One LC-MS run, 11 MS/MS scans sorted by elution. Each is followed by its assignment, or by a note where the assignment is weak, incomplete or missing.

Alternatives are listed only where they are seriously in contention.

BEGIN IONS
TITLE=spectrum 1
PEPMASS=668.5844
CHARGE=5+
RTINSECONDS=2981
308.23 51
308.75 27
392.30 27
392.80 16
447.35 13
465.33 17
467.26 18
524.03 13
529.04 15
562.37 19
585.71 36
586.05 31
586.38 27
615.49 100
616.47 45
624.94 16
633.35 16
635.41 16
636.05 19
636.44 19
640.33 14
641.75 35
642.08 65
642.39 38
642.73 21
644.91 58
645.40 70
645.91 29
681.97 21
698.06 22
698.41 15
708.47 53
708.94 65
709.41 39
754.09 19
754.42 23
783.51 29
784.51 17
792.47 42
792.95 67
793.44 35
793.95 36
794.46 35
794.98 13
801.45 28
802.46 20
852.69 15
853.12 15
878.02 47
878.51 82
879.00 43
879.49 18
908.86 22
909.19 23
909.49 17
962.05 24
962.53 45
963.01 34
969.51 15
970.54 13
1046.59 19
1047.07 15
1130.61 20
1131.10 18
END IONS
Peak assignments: 308.23 is y4(2+); 392.30 is y6(2+); 447.35 is y2; 615.49 is y4; 644.91 is b10(2+); 708.47 is y13(2+); 783.51 is y6; 784.51 is y6 isotope; 792.95 is y15(2+); 852.69 is b5-17; 878.02 is b16(2+); 962.53 is b18(2+); 1130.61 is b22(2+)
Putative peptide: (+229.16)-GK(+229.16)AGPPPGPAPGSGPAPAPAPAPAQPAPAAK(+229.16) via the M+1 peak
Estimated probability: 85%
Runners-up: (+229.16)-GK(+229.16)AGPPPGPAPGSGPAPAPAPAPAQ(+0.98)PAPAAK(+229.16), probability 5%
The 1 Da shift has two readings: isotope or deamidation.
Modified residues: a TMT 6/10/11-plex tag on the N-terminus, a TMT 6/10/11-plex tag on K2 and a TMT 6/10/11-plex tag on K31; Monoisotopic mass: 3336.8915 Da; Source protein: Beta-crystallin B1 (CRYBB1, P07318)

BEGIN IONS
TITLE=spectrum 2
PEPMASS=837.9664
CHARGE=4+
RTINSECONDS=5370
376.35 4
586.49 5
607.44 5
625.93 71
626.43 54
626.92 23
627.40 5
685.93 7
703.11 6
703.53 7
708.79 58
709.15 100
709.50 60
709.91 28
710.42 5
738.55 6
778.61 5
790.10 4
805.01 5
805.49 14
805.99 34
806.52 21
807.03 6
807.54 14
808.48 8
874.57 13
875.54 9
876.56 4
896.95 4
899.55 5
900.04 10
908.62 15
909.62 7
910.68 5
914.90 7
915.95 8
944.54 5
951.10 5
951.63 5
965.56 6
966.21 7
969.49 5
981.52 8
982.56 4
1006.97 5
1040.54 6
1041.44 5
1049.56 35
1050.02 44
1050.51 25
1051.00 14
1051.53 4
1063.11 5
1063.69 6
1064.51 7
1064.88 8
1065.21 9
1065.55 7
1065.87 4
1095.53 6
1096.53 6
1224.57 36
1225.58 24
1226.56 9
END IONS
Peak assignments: 376.35 is y1; 586.49 is y3; 607.44 is b3; 625.93 is y8(2+); 709.15 is y16(3+); 908.62 is y6; 909.62 is y6 isotope; 965.56 is y14(2+); 981.52 is b7; 982.56 is b7 isotope; 1050.02 is b17(2+); 1064.88 is y7; 1095.53 is b8; 1224.57 is b9; 1225.58 is b9 isotope
Putative peptide: (+229.16)-TLYSSAENEPPVPLVRN(+0.98)WRPPQPIK(+229.16) via the M+1 peak
Estimated probability: 70%

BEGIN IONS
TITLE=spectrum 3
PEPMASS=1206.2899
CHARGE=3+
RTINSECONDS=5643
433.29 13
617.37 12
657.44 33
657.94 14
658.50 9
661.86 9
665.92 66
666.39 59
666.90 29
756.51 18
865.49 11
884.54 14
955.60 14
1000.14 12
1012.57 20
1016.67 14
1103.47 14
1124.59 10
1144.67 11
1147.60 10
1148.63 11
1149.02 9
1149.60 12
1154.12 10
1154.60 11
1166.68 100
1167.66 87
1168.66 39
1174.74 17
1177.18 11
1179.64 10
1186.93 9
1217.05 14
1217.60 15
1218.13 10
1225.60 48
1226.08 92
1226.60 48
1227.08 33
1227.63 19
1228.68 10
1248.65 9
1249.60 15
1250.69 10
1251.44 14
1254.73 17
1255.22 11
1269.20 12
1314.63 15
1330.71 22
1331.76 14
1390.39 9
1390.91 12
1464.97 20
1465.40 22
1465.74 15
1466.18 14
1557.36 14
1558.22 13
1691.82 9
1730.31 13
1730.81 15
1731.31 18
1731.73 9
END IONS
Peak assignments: 433.29 is y6(2+); 617.37 is y4; 666.39 is b9(2+); 865.49 is y6; 1148.63 is y9-18; 1149.60 is y9-17; 1166.68 is y9; 1167.66 is y9 isotope; 1226.08 is b20(2+); 1254.73 is b21(2+); 1730.81 is b13
Putative peptide: (+229.16)-RYRLPSN(+0.98)VDQSALSC(+57.02)SLSADGMLTFSGPK(+229.16)
Estimated probability: 55%
Runners-up: (+229.16)-RYRLPSNVDQSALSC(+57.02)SLSADGMLTFSGPK(+229.16) via the M+1 peak, probability 20%; (+229.16)-RYRLPSNVDQ(+0.98)SALSC(+57.02)SLSADGMLTFSGPK(+229.16), probability 5%
The 1 Da shift has two readings: isotope or deamidation.

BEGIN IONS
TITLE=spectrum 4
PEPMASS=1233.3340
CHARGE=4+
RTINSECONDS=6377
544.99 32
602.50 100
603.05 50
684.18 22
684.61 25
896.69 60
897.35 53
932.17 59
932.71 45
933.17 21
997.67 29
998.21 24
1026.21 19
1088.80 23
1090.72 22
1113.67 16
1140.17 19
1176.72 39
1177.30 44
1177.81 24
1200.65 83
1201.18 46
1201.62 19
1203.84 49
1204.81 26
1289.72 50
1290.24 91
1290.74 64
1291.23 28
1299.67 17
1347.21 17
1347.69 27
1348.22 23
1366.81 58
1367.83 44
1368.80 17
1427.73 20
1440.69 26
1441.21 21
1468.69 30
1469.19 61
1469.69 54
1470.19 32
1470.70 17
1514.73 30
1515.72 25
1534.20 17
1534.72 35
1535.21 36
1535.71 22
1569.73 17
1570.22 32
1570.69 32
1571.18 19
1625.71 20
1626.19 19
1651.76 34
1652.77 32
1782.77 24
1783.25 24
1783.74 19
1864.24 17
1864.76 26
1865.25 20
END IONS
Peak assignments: 544.99 is b6(2+); 602.50 is b7(2+); 684.18 is b8(2+); 896.69 is b12(2+); 932.17 is b13(2+); 997.67 is b14(2+); 1026.21 is b15(2+); 1088.80 is b6; 1113.67 is y9; 1176.72 is b17(2+); 1203.84 is b7; 1204.81 is b7 isotope; 1289.72 is y23(2+); 1299.67 is y10; 1347.21 is y24(2+); 1366.81 is b8; 1367.83 is b8 isotope; 1427.73 is y12; 1468.69 is y26(2+); 1514.73 is y13; 1515.72 is y13 isotope; 1534.20 is y27(2+); 1569.73 is y28(2+); 1651.76 is y14; 1652.77 is y14 isotope; 1782.77 is y32(2+); 1864.24 is y33(2+)
Putative peptide: (+229.16)-K(+229.16)GELSDDYPSLQAMGWDGNEVGSFHVHSGAWVC(+57.02)SQFPGYR via the M+1 peak
Estimated probability: 40%
Runners-up: (+229.16)-K(+229.16)GELSDDYPSLQAMGWDGN(+0.98)EVGSFHVHSGAWVC(+57.02)SQFPGYR, probability 20%
The 1 Da shift has two readings: isotope or deamidation.

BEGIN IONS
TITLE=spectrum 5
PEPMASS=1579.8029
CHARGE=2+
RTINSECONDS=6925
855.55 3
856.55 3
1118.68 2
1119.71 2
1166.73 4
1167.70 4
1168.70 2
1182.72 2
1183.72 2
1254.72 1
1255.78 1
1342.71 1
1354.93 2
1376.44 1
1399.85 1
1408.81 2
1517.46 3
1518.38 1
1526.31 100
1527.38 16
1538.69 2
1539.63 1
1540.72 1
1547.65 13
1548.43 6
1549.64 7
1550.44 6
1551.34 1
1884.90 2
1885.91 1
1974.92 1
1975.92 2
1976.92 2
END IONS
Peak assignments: 855.55 is b6; 1182.72 is y9
Putative peptide: (+229.16)-LPSNVDQSALSC(+57.02)SLSADGM(+15.99)LTFSGPK(+229.16) via the M+2 peak
Estimated probability: 55%

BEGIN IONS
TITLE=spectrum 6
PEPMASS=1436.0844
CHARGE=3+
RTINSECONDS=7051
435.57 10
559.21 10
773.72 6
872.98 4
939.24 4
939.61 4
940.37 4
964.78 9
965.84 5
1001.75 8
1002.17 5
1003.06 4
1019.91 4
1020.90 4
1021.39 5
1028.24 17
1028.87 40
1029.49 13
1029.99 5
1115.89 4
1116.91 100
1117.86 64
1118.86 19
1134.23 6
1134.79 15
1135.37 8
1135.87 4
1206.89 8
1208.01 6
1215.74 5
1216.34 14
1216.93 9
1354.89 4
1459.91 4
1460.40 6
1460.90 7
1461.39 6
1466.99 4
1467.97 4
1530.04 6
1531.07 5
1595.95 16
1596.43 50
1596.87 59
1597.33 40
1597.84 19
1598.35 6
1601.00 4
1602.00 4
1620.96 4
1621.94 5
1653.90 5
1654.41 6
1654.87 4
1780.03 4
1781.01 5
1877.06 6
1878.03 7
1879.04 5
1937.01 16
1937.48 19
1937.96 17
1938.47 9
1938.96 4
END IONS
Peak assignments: 435.57 is y3; 559.21 is b6(2+); 773.72 is b3; 939.24 is b13(2+); 964.78 is y6; 965.84 is y6 isotope; 1001.75 is b5; 1028.24 is y15(2+); 1116.91 is b6; 1117.86 is b6 isotope; 1134.23 is y17(2+); 1206.89 is y8; 1208.01 is y8 isotope; 1215.74 is y18(2+); 1216.93 is a8; 1466.99 is y10; 1467.97 is y10 isotope; 1530.04 is b10; 1531.07 is b10 isotope; 1595.95 is y25(2+); 1601.00 is b11; 1602.00 is b11 isotope; 1780.03 is y13; 1781.01 is y13 isotope; 1937.01 is b28(2+)
Putative peptide: (+229.16)-SVK(+229.16)VEN(+0.98)GAWVAFEYPDFQGQQFILEK(+229.16)GDYPR
Estimated probability: 90%
Modified residues: a TMT 6/10/11-plex tag on the N-terminus, a TMT 6/10/11-plex tag on K3, deamidation on N6 and a TMT 6/10/11-plex tag on K26; Monoisotopic mass: 4305.2355 Da; Source protein: Beta-crystallin A2 (CRYBA2, P26444)

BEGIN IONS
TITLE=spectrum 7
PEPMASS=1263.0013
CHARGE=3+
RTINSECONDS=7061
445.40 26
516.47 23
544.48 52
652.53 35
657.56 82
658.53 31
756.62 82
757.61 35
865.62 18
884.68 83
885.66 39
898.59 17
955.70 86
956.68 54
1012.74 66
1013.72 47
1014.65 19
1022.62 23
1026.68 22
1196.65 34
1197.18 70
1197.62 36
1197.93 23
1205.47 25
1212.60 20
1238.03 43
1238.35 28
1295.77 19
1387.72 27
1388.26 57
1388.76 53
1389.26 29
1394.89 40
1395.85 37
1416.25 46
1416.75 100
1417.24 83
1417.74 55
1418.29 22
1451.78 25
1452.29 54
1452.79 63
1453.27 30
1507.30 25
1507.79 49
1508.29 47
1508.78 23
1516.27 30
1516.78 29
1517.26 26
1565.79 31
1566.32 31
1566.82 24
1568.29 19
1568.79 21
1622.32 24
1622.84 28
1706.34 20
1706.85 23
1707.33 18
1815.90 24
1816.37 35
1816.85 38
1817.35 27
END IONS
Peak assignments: 445.40 is b3; 516.47 is a4; 544.48 is b4; 652.53 is y3; 657.56 is b5; 658.53 is b5 isotope; 756.62 is b6; 757.61 is b6 isotope; 865.62 is y10(2+); 884.68 is b7; 885.66 is b7 isotope; 898.59 is y5; 955.70 is b8; 956.68 is b8 isotope; 1012.74 is b9; 1013.72 is b9 isotope; 1022.62 is y13(2+); 1026.68 is y6; 1197.18 is y16(2+); 1295.77 is b11; 1388.26 is y19(2+); 1394.89 is b12; 1395.85 is b12 isotope; 1416.75 is y20(2+); 1452.29 is y21(2+); 1516.27 is y22(2+); 1565.79 is y23(2+); 1568.79 is b25(2+); 1622.32 is y24(2+)
Putative peptide: (+229.16)-AGSVLVQAGPWVGYEQAN(+0.98)C(+57.02)K(+229.16)GEQFVFEK(+229.16)
Estimated probability: 55%
Runners-up: (+229.16)-AGSVLVQAGPWVGYEQ(+0.98)ANC(+57.02)K(+229.16)GEQFVFEK(+229.16), probability 40%
Positional isomers that this scan does not fully resolve.

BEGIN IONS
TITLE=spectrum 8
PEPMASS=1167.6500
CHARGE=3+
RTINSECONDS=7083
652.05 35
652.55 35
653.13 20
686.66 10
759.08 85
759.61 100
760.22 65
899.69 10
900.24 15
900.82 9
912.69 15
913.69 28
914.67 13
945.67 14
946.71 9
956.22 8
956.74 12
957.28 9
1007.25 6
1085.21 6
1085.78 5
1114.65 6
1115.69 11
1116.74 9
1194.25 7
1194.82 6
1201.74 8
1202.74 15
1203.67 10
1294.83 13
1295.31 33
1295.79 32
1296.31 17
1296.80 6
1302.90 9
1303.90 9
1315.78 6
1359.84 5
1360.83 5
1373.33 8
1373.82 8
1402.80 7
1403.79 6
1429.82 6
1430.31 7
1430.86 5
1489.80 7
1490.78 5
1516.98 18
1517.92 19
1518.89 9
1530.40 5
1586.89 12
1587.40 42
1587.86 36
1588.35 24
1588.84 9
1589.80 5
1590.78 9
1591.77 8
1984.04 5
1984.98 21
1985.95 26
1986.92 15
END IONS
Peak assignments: nothing assigned
Putative peptide: not identified

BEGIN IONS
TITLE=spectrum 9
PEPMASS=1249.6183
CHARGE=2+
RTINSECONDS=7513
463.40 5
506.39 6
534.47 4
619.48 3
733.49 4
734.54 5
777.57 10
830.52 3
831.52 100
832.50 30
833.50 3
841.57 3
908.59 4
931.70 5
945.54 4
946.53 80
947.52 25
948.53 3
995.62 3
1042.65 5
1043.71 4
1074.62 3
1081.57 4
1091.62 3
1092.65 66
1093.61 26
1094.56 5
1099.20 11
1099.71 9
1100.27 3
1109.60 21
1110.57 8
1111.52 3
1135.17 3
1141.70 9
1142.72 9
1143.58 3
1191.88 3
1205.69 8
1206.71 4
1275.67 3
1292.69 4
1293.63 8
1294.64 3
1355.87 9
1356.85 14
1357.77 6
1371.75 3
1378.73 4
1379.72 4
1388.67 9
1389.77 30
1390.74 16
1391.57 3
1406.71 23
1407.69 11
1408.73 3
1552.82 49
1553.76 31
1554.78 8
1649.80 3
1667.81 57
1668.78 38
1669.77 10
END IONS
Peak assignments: 463.40 is y2; 506.39 is b2; 534.47 is y3; 619.48 is b3; 777.57 is y5; 831.52 is b5; 832.50 is b5 isotope; 908.59 is y6; 946.53 is b6; 947.52 is b6 isotope; 995.62 is y7; 1074.62 is y8-18; 1081.57 is a7; 1091.62 is b7-18; 1092.65 is y8; 1093.61 is y8 isotope; 1109.60 is b7; 1110.57 is b7 isotope; 1205.69 is y9; 1292.69 is y10; 1293.63 is b9; 1294.64 is b9 isotope; 1371.75 is y11-18; 1378.73 is a10; 1388.67 is b10-18; 1389.77 is y11; 1390.74 is y11 isotope; 1406.71 is b10; 1407.69 is b10 isotope; 1552.82 is y12; 1553.76 is y12 isotope; 1649.80 is y13-18; 1667.81 is y13; 1668.78 is y13 isotope
Putative peptide: (+229.16)-FELN(-17.03)DDYPSLPSMGWASK(+229.16)
Estimated probability: 65%

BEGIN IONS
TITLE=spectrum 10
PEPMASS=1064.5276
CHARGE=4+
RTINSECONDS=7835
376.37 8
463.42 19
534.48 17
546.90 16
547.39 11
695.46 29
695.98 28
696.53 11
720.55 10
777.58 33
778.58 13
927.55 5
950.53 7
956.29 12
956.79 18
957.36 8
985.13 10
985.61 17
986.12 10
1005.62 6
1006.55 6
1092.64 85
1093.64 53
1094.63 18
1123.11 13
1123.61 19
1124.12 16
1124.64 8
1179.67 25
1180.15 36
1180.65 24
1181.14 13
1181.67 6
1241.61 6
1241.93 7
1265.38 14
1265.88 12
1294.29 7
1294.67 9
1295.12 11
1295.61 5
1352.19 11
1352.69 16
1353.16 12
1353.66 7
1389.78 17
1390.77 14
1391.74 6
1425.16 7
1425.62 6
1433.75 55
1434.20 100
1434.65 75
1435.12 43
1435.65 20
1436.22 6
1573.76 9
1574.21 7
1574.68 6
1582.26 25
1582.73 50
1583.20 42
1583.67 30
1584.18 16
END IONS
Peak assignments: 376.37 is y1; 463.42 is y2; 534.48 is y3; 546.90 is y8(2+); 695.46 is y11(2+); 720.55 is y4; 777.58 is y5; 778.58 is y5 isotope; 985.61 is b13(2+); 1092.64 is y8; 1093.64 is y8 isotope; 1123.61 is b15(2+); 1180.15 is b16(2+); 1295.12 is b18(2+); 1352.19 is b19(2+); 1389.78 is y11; 1390.77 is y11 isotope; 1433.75 is b20(2+); 1582.73 is b23(2+)
Putative peptide: (+229.16)-VTLFEGEN(+0.98)FQGC(+57.02)K(+229.16)FELNDDYPSLPSMGWASK(+229.16)
Estimated probability: 30%
Runners-up: (+229.16)-VTLFEGENFQ(+0.98)GC(+57.02)K(+229.16)FELNDDYPSLPSMGWASK(+229.16), probability 25%; (+229.16)-VTLFEGENFQGC(+57.02)K(+229.16)FELN(+0.98)DDYPSLPSMGWASK(+229.16), probability 20%
Positional isomers that this scan does not fully resolve.

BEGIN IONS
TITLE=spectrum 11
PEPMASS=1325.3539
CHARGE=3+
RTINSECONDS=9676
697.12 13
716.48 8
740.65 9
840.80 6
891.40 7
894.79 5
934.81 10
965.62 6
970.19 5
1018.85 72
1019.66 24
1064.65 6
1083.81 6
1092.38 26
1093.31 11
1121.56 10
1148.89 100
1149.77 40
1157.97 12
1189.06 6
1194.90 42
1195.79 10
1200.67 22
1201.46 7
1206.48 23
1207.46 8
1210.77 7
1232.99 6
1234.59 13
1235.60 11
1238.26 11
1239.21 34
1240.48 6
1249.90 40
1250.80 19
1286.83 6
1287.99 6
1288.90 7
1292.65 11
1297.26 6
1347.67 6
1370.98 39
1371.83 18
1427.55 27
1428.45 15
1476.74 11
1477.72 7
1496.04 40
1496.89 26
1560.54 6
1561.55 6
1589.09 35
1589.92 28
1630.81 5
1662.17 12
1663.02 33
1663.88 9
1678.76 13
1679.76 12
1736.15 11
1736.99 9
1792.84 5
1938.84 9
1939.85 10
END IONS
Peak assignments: 697.12 is y11(2+); 716.48 is y6; 740.65 is y12(2+); 840.80 is y14(2+); 934.81 is y16(2+); 1018.85 is y18(2+) or b17(2+); 1092.38 is y19(2+); 1121.56 is b9; 1148.89 is y20(2+) or y9; 1157.97 is y30(3+); 1200.67 is y31(3+); 1206.48 is y21(2+); 1234.59 is b10; 1235.60 is b10 isotope; 1249.90 is y22(2+); 1287.99 is y33(3+); 1347.67 is b11; 1370.98 is y24(2+); 1427.55 is y25(2+); 1476.74 is b12; 1477.72 is b12 isotope; 1496.04 is y26(2+); 1560.54 is y27(2+); 1589.09 is y28(2+); 1662.17 is y29(2+); 1678.76 is b14; 1736.15 is y30(2+); 1938.84 is b16 or y17
Putative peptide: LFDQFFGEHLLESDLFPASTSLSPFYLRPPSFLR
Estimated probability: 90%
Modified residues: none; Monoisotopic mass: 3973.0091 Da; Source protein: Alpha-crystallin B chain (CRYAB, P02510)

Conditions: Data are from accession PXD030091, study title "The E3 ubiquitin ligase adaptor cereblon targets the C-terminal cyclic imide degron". The study's record names Homo sapiens and Bos taurus. The study maps C-terminal cyclic imide post-translational modifications in proteins and tests whether the E3 ligase adaptor cereblon recognises them as degrons. Proteomes of tissues (red blood cells, bovine lens) and human cell lines were profiled by TMT-labelled quantitative proteomics to see how cereblon regulates these modifications globally. Recorded for this sample: material: eye lens; extract: tryptic peptides, high-pH reversed-phase fraction; fraction: 4. Digested with trypsin. For these measurements the instrument was Orbitrap Fusion Lumos and fragmentation was done by CID. Low-resolution MS/MS; allow 0.5 m/z on fragment masses.